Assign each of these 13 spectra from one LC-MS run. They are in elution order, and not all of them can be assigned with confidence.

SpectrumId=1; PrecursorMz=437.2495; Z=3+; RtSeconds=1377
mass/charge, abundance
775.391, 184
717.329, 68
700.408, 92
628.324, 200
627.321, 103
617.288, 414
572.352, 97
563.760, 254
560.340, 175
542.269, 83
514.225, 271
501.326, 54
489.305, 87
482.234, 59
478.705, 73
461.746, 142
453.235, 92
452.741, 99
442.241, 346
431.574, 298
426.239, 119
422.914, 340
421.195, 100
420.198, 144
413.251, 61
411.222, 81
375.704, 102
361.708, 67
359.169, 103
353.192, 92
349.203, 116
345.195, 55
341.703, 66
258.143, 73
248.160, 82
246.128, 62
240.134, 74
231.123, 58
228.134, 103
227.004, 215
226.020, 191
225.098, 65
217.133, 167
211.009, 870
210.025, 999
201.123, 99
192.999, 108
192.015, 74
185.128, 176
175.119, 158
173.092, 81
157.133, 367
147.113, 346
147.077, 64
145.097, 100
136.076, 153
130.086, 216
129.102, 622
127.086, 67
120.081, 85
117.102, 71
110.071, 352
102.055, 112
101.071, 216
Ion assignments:
- 147.113: y1 +K
- 489.305: y4 +TLQ
- 560.340: y5 +A
- 349.203: y6++ +H
- 442.241: b4
- 375.704: b6++ +K[Carbamyl]H
- 411.222: b7++ +A
- 461.746: b8++ +T
- 129.102: y1-H2O
- 130.086: y1-NH3
- 258.143: y2-NH3
- 426.239: y7-NH3++
- 127.086: b2-NH3++
- 452.741: b8-H2O++
- 453.235: b8-NH3++
- 431.574: prec-NH3+++
- 101.071: imm(Q)
- 110.071: imm(H)
Proposed peptide: RLGDK[Carbamyl]HATLQK (fair, 65%) / [Carbamyl]-RLGDKHATLQK (speculative, 20%)

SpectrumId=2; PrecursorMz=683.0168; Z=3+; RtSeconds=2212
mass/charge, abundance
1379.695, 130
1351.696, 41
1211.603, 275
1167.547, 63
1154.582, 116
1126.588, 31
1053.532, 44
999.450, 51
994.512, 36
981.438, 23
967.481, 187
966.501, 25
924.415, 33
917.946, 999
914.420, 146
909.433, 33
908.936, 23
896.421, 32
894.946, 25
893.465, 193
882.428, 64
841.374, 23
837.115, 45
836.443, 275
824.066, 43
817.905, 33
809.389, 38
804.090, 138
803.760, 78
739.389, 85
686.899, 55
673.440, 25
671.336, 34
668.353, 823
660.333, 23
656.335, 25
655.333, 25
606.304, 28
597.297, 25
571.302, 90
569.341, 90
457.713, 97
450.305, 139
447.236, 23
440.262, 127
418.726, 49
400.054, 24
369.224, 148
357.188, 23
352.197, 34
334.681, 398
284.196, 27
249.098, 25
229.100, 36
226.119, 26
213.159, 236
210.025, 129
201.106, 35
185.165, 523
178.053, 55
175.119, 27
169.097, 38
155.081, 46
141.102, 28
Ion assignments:
- 175.119: y1 +R
- 369.224: y3 +PP
- 440.262: y4 +A
- 571.302: y5 +M
- 668.353: y6 +P
- 334.681: y6++
- 739.389: y7 +A
- 836.443: y8 +P
- 418.726: y8++
- 893.465: y9 +G
- 447.236: y9++
- 994.512: y10 +T
- 817.905: y16++
- 882.428: y17++ +E
- 917.946: y18++ +A
- 967.481: y19++ +V
- 213.159: b2 +IV
- 284.196: b3 +A
- 569.341: b5 +ER
- 966.501: b9
- 1053.532: b10 +S
- 1154.582: b11 +T
- 1211.603: b12 +G
- 606.304: b12++
- 1379.695: b14 +PA
- 352.197: y3-NH3
- 809.389: y16-NH3++
- 908.936: y18-H2O++
- 909.433: y18-NH3++
- 597.297: b12-H2O++
- 185.165: a2
- 1126.588: a11
- 1351.696: a14
- 141.102: int. PA-CO
- 155.081: int. PG
- 169.097: int. PA
- 201.106: int. PM-CO
- 226.119: int. GPA
- 229.100: int. PM
- 357.188: int. AER
Proposed peptide: IVAERPGT[Formyl]NSTGPAPMAPPR (fair, 80%) / IVAERPGTNS[Formyl]TGPAPMAPPR (speculative, 5%)

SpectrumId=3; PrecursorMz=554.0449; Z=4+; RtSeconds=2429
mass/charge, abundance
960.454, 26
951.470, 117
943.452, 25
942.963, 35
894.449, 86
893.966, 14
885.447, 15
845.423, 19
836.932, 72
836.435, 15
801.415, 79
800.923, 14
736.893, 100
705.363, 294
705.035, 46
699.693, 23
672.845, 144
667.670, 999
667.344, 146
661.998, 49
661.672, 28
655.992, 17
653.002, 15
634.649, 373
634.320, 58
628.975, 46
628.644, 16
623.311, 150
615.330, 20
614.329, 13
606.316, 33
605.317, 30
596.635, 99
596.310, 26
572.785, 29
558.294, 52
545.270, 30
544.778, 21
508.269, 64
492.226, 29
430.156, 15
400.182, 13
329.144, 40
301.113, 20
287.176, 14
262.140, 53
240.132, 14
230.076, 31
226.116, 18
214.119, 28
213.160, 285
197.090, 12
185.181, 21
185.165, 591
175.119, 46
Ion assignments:
- 175.119: y1 +R
- 287.176: y4++ +RLE
- 508.269: y8++
- 572.785: y9++ +E
- 623.311: y10++ +T
- 672.845: y11++ +V
- 736.893: y12++ +K
- 801.415: y13++ +Q[Deamidated]
- 836.932: y14++ +A
- 558.294: y14+++
- 894.449: y15++ +D
- 596.635: y15+++
- 951.470: y16++ +N
- 634.649: y16+++
- 667.670: y17+++ +V
- 705.363: y18+++ +L
- 213.160: b2 +VL
- 885.447: y15-H2O++
- 942.963: y16-NH3++
- 185.165: a2
- 214.119: int. VN
- 230.076: int. ND
- 301.113: int. NDA
- 329.144: int. VND
- 400.182: int. VNDA
- 430.156: int. NDAQ[Deamidated]
Proposed peptide: VLVNDAQ[Deamidated]KVTEGQQERLER (good, 90%) / VLVN[Deamidated]DAQKVTEGQQERLER (speculative, 5%)

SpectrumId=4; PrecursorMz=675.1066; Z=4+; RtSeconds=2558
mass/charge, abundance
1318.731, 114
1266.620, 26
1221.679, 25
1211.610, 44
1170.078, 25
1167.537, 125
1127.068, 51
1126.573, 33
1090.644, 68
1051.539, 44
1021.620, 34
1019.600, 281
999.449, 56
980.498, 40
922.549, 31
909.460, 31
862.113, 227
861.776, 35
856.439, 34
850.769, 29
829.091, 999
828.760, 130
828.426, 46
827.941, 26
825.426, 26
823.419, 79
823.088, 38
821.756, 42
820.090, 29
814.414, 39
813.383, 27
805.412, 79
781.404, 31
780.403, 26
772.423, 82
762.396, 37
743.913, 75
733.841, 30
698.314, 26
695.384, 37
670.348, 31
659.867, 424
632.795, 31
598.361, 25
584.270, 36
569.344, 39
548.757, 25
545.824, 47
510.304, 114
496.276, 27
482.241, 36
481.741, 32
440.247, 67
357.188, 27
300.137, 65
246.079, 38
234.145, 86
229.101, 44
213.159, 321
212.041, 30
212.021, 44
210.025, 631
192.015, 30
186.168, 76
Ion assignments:
- 234.145: y2 +SK
- 598.361: y6
- 922.549: y9 +PRA
- 1019.600: y10 +P
- 510.304: y10++
- 1090.644: y11 +A
- 545.824: y11++
- 1221.679: y12 +M
- 1318.731: y13 +P
- 659.867: y13++
- 440.247: y13+++
- 695.384: y14++ +A
- 743.913: y15++ +P
- 496.276: y15+++
- 772.423: y16++ +G
- 762.396: y23+++
- 805.412: y24+++ +E
- 829.091: y25+++ +A
- 862.113: y26+++ +V
- 213.159: b2 +IV
- 569.344: b5 +AER
- 1211.610: b12
- 229.101: int. PM
- 300.137: int. APM
- 357.188: int. AER
Proposed peptide: IVAERPGTNS[Formyl]TGPAPMAPPRAPGPLSK (speculative, 30%) / IVAERPGT[Formyl]NSTGPAPMAPPRAPGPLSK (speculative, 30%) / IVAERPGTNST[Formyl]GPAPMAPPRAPGPLSK (speculative, 25%)

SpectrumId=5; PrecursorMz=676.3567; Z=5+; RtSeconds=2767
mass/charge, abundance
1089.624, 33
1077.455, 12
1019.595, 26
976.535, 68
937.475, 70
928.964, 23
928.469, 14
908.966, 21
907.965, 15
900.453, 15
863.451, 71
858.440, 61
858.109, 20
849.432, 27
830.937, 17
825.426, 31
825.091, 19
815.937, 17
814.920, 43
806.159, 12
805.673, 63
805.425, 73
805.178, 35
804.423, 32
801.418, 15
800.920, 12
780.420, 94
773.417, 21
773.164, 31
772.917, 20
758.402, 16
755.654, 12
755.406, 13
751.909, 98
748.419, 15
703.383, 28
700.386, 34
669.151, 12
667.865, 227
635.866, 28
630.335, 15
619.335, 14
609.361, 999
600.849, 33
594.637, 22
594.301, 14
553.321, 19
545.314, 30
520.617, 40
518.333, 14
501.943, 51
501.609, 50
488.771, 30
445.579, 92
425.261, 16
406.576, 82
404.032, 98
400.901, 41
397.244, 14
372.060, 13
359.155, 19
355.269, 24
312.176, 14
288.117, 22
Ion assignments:
- 1019.595: y10
- 619.335: y12++ +M[Oxidation]A
- 667.865: y13++ +P
- 445.579: y13+++
- 703.383: y14++ +A
- 751.909: y15++ +P
- 501.609: y15+++
- 780.420: y16++ +G
- 520.617: y16+++
- 830.937: y17++ +T
- 758.402: y23+++
- 801.418: y24+++ +E
- 825.091: y25+++ +A
- 858.109: y26+++ +V
- 288.117: b3 +SAE
- 359.155: b4 +A
- 804.423: b8
- 630.335: b12++
- 814.920: b16++
- 858.440: b17++ +S
- 908.966: b18++ +T
- 937.475: b19++ +G
- 635.866: y13-CH4SO++
- 748.419: y16-CH4SO++
- 849.432: b17-H2O++
- 900.453: b18-NH3++
- 928.469: b19-H2O++
- 928.964: b19-NH3++
- 501.943: y15+++ iso1
- 805.425: b8 iso1
- 825.426: y25+++ iso1
Proposed peptide: SAEAFGKIVAERPGTNSTGPAPM[Oxidation]APPRAPGPLSK picked at isotope +2 (good, 85%)

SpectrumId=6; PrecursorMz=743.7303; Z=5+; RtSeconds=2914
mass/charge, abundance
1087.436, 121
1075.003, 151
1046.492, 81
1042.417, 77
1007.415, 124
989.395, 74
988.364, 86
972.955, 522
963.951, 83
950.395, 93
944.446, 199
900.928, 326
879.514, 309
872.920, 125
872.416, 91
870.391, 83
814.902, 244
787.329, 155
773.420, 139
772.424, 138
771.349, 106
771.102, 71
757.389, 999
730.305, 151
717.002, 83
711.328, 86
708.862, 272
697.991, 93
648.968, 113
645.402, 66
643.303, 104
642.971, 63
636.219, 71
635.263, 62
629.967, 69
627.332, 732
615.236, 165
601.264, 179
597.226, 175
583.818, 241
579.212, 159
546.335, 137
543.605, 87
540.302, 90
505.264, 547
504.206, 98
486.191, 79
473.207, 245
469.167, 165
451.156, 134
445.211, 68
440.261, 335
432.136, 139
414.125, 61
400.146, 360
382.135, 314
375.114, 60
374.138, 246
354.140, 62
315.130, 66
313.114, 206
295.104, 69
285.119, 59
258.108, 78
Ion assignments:
- 546.335: y5
- 645.402: y6 +V
- 879.514: y8 +PH
- 440.261: y8++
- 540.302: y10++ +AE
- 583.818: y11++ +S
- 627.332: y12++ +S
- 708.862: y13++ +Y
- 757.389: y14++ +P
- 505.264: y14+++
- 814.902: y15++ +D
- 543.605: y15+++
- 872.416: y16++ +D
- 900.928: y17++ +G
- 944.446: y18++ +S
- 629.967: y18+++
- 972.955: y19++ +G
- 648.968: y19+++
- 1046.492: y20++ +F
- 697.991: y20+++
- 1075.003: y21++ +G
- 717.002: y21+++
- 771.349: y22+++ +Y
- 504.206: b6
- 989.395: b10
- 963.951: y19-H2O++
- 313.114: b4-NH3
- 400.146: b5-NH3
- 486.191: b6-H2O
- 615.236: b7-NH3
- 375.114: int. SGDD
- 635.263: int. PYSSAE
- 872.920: y16++ iso1
Proposed peptide: QGSGSSQPMEVQ[Deamidated]EGYGFGSGDDPYSSAEPHVSGVKR (tentative, 50%) / QGSGSSQPMEVQEGYGFGSGDDPYSSAEPHVSGVKR picked at isotope +1 (speculative, 35%) / QGSGSSQ[Deamidated]PMEVQEGYGFGSGDDPYSSAEPHVSGVKR (speculative, 10%)

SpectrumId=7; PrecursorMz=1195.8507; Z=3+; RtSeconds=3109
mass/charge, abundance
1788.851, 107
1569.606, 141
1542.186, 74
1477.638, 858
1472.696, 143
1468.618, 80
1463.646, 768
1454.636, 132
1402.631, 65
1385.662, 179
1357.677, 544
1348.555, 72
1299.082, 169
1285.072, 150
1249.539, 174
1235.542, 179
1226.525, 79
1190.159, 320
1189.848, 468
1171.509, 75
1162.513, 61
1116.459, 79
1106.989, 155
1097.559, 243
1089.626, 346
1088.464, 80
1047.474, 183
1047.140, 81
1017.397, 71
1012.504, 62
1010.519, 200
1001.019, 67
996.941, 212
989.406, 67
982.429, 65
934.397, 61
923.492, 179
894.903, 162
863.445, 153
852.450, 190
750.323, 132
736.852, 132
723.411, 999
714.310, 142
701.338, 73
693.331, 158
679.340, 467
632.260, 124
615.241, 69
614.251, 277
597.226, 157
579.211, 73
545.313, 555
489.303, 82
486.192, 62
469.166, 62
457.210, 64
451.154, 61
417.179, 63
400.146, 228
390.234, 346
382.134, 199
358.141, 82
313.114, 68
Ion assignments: -
Proposed peptide: unassigned

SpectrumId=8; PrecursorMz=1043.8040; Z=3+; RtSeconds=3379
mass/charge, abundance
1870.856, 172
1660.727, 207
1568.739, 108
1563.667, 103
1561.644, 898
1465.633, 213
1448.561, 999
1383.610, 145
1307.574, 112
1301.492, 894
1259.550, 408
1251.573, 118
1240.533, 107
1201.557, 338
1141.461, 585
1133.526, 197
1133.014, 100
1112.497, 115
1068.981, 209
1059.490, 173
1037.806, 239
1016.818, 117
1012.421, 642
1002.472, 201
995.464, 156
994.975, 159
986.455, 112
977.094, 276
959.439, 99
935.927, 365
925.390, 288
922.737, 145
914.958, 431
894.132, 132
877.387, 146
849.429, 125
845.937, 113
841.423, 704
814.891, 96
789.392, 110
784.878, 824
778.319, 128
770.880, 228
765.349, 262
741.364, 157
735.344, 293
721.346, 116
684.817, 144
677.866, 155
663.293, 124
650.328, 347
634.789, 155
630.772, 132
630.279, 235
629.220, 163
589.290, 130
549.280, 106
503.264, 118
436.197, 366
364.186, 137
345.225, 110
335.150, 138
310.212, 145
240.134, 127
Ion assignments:
- 335.150: y2 +C[Carbamidomethyl]R
- 436.197: y3 +T
- 549.280: y4 +L
- 650.328: y5 +T
- 765.349: y6 +D
- 925.390: y7 +C[Carbamidomethyl]
- 1012.421: y8 +S
- 1141.461: y9 +E
- 1301.492: y10 +C[Carbamidomethyl]
- 1448.561: y11 +F
- 1561.644: y12 +L
- 1660.727: y13 +V
- 1870.856: y15 +PL
- 935.927: y15++
- 1068.981: y17++ +HE
- 1133.014: y18++ +K
- 1201.557: y19++ +H
- 1383.610: y22++ +C[Trioxidation]NV
- 922.737: y22+++
- 977.094: y23+++ +Y
- 364.186: b3 +TVY
- 629.220: b5 +C[Trioxidation]N
- 1259.550: b10
- 630.279: b10++
- 735.344: b12++ +PL
- 1568.739: b13 +V
- 784.878: b13++
- 841.423: b14++ +L
- 914.958: b15++ +F
- 994.975: b16++ +C[Carbamidomethyl]
- 1059.490: b17++ +E
- 1240.533: b20++ +SC[Carbamidomethyl]D
- 1112.497: b9-H2O
- 986.455: b16-NH3++
- 1037.806: prec-H2O+++
- 310.212: int. PLV
Proposed peptide: TVYC[Trioxidation]NVHKHEPLVLFC[Carbamidomethyl]ESC[Carbamidomethyl]DTLTC[Carbamidomethyl]R (good, 85%)

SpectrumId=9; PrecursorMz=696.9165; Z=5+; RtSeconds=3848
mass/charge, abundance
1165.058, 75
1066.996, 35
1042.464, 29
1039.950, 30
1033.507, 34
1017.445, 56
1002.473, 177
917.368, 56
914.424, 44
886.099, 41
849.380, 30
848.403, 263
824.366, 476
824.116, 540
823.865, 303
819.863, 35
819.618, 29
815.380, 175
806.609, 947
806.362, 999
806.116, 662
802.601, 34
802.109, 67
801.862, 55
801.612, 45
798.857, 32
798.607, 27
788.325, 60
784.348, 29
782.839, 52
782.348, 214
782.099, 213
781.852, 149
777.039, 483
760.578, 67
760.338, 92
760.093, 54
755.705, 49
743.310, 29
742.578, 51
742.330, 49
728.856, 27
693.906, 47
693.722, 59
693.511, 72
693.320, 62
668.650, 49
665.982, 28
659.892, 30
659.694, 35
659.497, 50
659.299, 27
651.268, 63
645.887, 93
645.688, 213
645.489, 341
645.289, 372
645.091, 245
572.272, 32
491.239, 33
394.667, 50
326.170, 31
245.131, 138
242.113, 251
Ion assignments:
- 491.239: y4
- 651.268: y5 +C[Carbamidomethyl]
- 788.325: y6 +H
- 394.667: y6++
- 917.368: y7 +E
- 572.272: y9++ +LL
- 728.856: y12++ +ALE
- 1017.445: y19++
- 760.338: y22+++ +ASS
- 645.091: y34^5
- 659.299: y35^5 +A
- 815.380: b10
- 242.113: b3-H2O
- 693.320: prec-H2O^5
- 693.511: prec-NH3^5
- 645.289: y34^5 iso1
- 645.489: y34^5 iso2
- 645.688: y34^5 iso3
- 659.497: y35^5 iso1
- 659.694: y35^5 iso2
- 659.892: y35^5 iso3
Proposed peptide: STAPSAAASASASAAASSPAGGGAEALELLEHC[Carbamidomethyl]GVC[Carbamidomethyl]R with a potassium ion in place of a proton (+37.956 Da); the site is not settled (tentative, 40%)

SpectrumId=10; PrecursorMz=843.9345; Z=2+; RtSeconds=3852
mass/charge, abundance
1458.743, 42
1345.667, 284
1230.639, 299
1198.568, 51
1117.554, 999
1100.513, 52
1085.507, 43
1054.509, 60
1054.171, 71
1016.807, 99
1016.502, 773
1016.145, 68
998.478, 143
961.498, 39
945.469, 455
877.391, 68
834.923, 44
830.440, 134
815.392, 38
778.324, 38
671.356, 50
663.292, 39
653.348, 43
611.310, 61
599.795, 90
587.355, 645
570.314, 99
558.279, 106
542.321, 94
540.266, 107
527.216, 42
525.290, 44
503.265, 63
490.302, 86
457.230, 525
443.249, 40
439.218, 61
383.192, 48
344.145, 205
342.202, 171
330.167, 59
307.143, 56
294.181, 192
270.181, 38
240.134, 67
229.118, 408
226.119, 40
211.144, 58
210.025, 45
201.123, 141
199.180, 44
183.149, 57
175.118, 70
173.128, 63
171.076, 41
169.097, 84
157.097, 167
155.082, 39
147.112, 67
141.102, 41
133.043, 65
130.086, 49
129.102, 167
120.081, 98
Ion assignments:
- 147.112: y1 +K
- 294.181: y2 +F
- 490.302: y4 +PV
- 587.355: y5 +P
- 830.440: y7 +S[Formyl]Q
- 945.469: y8 +D
- 1016.502: y9 +A
- 1117.554: y10 +T
- 1230.639: y11 +L
- 1345.667: y12 +D
- 1458.743: y13 +L
- 229.118: b2 +LD
- 342.202: b3 +L
- 457.230: b4 +D
- 570.314: b5 +L
- 671.356: b6 +T
- 1100.513: b10
- 129.102: y1-H2O
- 130.086: y1-NH3
- 439.218: b4-H2O
- 653.348: b6-H2O
- 201.123: a2
- 542.321: a5
- 834.923: prec-H2O++
- 226.119: int. QP
- 330.167: int. DLT
- 344.145: int. DLD
- 443.249: int. LDLT
- 120.081: imm(F)
Proposed peptide: LDLDLTADS[Formyl]QPPVFK (good, 90%)

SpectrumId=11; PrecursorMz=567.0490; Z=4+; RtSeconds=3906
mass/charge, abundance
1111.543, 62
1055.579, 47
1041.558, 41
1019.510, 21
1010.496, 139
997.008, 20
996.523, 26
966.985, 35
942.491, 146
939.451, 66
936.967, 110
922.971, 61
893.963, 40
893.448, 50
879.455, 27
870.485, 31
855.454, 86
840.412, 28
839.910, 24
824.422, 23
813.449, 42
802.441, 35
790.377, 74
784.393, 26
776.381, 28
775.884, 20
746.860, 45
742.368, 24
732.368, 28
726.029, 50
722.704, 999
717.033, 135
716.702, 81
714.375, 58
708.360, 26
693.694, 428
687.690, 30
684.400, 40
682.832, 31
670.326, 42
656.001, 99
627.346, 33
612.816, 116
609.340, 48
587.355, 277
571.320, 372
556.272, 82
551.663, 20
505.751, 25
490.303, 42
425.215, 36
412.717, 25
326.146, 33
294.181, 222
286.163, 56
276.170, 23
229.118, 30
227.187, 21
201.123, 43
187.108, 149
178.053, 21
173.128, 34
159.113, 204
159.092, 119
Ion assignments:
- 294.181: y2 +FK
- 490.303: y4 +PV
- 587.355: y5 +P
- 802.441: y7 +SQ
- 939.451: y8 +D[Cation:Na]
- 1010.496: y9 +A
- 505.751: y9++
- 1111.543: y10 +T
- 556.272: y10++
- 612.816: y11++ +L
- 670.326: y12++ +D
- 784.393: y14++ +DL
- 656.001: y17+++ +ERL
- 693.694: y18+++ +L
- 722.704: y19+++ +S
- 187.108: b2 +VS
- 813.449: b7
- 1041.558: b9 +LD
- 732.368: b13++
- 775.884: b14++ +S
- 839.910: b15++ +Q
- 936.967: b17++ +PP
- 276.170: y2-H2O
- 159.113: a2
- 173.128: int. SL-CO
- 201.123: int. SL
- 229.118: int. LD
- 776.381: b14++ iso1
- 840.412: b15++ iso1
Proposed peptide: VSLERLDLDLTADSQPPVFK + a sodium ion in place of a proton (+21.982 Da) (site open) (good, 90%)

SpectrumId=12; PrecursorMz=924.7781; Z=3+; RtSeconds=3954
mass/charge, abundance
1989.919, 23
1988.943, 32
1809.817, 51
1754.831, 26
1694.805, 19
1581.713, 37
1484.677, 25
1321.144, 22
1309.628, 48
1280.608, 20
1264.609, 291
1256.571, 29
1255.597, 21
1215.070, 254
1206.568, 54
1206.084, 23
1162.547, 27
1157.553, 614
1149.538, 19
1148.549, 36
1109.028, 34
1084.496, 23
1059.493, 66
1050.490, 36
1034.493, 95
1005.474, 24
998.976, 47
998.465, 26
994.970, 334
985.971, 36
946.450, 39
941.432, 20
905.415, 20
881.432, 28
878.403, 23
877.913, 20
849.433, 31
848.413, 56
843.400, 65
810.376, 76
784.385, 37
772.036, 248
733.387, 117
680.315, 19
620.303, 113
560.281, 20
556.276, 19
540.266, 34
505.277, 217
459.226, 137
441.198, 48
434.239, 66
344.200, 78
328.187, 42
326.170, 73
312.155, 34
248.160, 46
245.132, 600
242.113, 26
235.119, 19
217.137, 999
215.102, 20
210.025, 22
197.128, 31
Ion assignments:
- 248.160: y2 +TK
- 434.239: y3 +W
- 505.277: y4 +A
- 620.303: y5 +N[Deamidated]
- 733.387: y6 +L
- 848.413: y7 +D
- 1034.493: y8 +W
- 1162.547: y9 +Q
- 1309.628: y10 +F
- 1754.831: y14
- 877.913: y14++
- 946.450: y15++ +H
- 1988.943: y16 +P
- 994.970: y16++
- 1059.493: y17++ +E
- 1109.028: y18++ +V
- 1157.553: y19++ +P
- 1215.070: y20++ +D
- 810.376: y20+++
- 1264.609: y21++ +V
- 843.400: y21+++
- 1321.144: y22++ +I
- 245.132: b2 +MI
- 344.200: b3 +V
- 459.226: b4 +D
- 556.276: b5 +P
- 784.385: b7 +VE
- 881.432: b8 +P
- 985.971: y16-H2O++
- 1050.490: y17-H2O++
- 1148.549: y19-H2O++
- 1255.597: y21-H2O++
- 217.137: a2
- 197.128: int. PV
- 215.102: int. VD
- 235.119: int. PH
- 312.155: int. VDP
- 326.170: int. PVE
- 328.187: int. IVD
- 441.198: int. DPVE
- 560.281: int. PVEPH
- 680.315: int. PHGEMK
Proposed peptide: MIVDPVEPHGEMKFQWDLN[Deamidated]AWTK (firm, 99%)

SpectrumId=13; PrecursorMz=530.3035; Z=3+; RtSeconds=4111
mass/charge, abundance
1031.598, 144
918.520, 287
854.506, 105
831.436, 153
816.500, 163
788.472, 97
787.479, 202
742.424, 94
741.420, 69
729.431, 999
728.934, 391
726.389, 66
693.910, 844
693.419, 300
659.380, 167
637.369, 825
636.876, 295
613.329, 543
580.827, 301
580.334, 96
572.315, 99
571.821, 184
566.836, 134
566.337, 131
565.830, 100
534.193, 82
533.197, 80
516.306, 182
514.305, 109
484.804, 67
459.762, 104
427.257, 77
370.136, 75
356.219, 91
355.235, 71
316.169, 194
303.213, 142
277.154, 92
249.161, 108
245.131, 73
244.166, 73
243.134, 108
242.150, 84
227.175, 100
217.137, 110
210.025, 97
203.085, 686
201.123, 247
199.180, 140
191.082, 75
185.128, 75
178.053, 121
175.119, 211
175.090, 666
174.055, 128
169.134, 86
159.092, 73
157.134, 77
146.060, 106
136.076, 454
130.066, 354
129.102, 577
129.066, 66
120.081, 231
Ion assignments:
- 175.119: y1 +R
- 303.213: y2 +K
- 659.380: y5 +ELN
- 787.479: y6 +K
- 918.520: y7 +M
- 459.762: y7++
- 1031.598: y8 +I
- 516.306: y8++
- 580.827: y9++ +Q[Deamidated]
- 637.369: y10++ +L
- 693.910: y11++ +I
- 729.431: y12++ +A
- 203.085: b2 +MA
- 316.169: b3 +I
- 571.821: y9-H2O++
- 572.315: y9-NH3++
- 175.090: a2
- 157.134: int. AI-CO
- 185.128: int. AI
- 199.180: int. IL-CO
- 217.137: int. IM-CO
- 227.175: int. IL
- 243.134: int. LQ[Deamidated]
- 245.131: int. IM
- 356.219: int. ILQ[Deamidated]
- 427.257: int. AILQ[Deamidated]
Proposed peptide: MAILQ[Deamidated]IMKELNKR (good, 95%)

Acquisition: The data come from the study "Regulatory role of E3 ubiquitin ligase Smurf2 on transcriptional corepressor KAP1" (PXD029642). Organism(s): Homo sapiens. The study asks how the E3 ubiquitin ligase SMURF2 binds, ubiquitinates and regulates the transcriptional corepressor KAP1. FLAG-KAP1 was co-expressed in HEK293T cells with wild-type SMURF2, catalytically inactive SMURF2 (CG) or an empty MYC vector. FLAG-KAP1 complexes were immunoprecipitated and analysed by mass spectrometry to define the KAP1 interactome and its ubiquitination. Peptides were generated by digestion with trypsin. These are HCD spectra acquired on Q Exactive.